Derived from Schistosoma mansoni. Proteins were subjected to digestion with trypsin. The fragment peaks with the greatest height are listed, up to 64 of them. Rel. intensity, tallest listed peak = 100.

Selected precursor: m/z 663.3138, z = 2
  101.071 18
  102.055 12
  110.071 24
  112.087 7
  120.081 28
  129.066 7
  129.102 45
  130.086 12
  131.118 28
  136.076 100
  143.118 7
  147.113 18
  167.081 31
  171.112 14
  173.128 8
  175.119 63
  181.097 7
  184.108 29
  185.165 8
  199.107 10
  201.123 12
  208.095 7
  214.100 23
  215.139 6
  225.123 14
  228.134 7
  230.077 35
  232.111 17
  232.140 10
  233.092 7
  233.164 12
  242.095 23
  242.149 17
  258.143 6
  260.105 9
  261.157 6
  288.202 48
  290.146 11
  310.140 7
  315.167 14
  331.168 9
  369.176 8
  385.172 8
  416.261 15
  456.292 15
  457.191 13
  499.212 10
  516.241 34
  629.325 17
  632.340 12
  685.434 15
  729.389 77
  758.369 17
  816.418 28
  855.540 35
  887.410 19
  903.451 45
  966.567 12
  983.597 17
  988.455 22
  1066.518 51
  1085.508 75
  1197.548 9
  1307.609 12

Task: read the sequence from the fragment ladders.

The 2+ precursor at m/z 663.3138 corresponds to a neutral mass of 1324.613 Da.

y ions: C-terminus first, starting mass water plus a proton (19.018):
y1 175.119: +156.101 = R
y2 232.140: +57.021 = G
y4 416.261: +184.121 = a gap, perhaps A + L/I
y6 632.340: +216.079 = a gap, perhaps D + T, or E + S
y7 729.389: +97.049 = P
y8 816.418: +87.029 = S
y9 903.451: +87.033 = S
y10 1066.518: +163.067 = Y
y11 1197.548: +131.030 = M
How far from the last y ion to MH+? 128.07 = Q

Putting the steps together: QMYSSP{216.079}{184.121}GR. This is not a full sequence.

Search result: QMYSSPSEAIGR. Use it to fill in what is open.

216.079 Da is SE, whose residues add up to 216.075.
184.121 Da is AI, whose residues add up to 184.121.
Peptide mass: 1324.608 Da (calculated).

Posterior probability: 0.99
Assigned peaks:
a1 101.071
immonium E 102.055
immonium R-NH3 112.087
immonium Y 136.076
y1 175.119
a2 232.111
y2 232.140
b2-H2O 242.095
internal-AIG 242.149
b2 260.105
internal-PSEA 385.172
y4 416.261
y6 632.340
y7 729.389
y8 816.418
y9 903.451
y10 1066.518
y11 1197.548